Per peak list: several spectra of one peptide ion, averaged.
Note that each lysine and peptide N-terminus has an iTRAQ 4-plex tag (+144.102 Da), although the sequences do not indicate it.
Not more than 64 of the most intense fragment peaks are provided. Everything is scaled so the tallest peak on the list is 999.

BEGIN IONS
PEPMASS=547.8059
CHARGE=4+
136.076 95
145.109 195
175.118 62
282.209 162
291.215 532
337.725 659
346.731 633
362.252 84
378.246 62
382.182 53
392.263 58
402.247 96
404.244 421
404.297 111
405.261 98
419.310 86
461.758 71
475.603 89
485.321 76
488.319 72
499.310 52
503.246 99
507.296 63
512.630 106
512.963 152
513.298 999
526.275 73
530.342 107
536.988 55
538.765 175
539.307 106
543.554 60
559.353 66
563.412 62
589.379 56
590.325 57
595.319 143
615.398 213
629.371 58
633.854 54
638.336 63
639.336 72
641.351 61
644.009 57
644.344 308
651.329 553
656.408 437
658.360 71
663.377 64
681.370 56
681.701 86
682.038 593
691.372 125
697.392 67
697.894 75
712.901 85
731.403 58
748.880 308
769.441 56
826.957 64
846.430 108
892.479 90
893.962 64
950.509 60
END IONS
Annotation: [(291.215, "y1"), (563.412, "y2"), (282.209, "y2 2+"), (346.731, "y3 2+"), (404.244, "y4 2+"), (461.758, "y5 2+"), (526.275, "y6 2+"), (712.901, "y8 2+"), (475.603, "y8 3+"), (769.441, "y9 2+"), (513.298, "y9 3+"), (826.957, "y10 2+"), (892.479, "y11 2+"), (595.319, "y11 3+"), (644.344, "y12 3+"), (405.261, "b2"), (651.329, "b4"), (633.854, "b8 2+"), (691.372, "b9 2+"), (748.880, "b10 2+"), (337.725, "y3-H2O 2+"), (543.554, "precursor-NH3 4+"), (402.247, "KE internal"), (145.109, "whole tag")]
ID: LFMDITKEDDEKK (very high, 99%)
Elemental formula: C86[13C]12H162N20[15N]4O29S; Bond coverage: 11 of 12

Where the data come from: Material from Plasmodium falciparum was analysed. Which fragmentation method? HCD.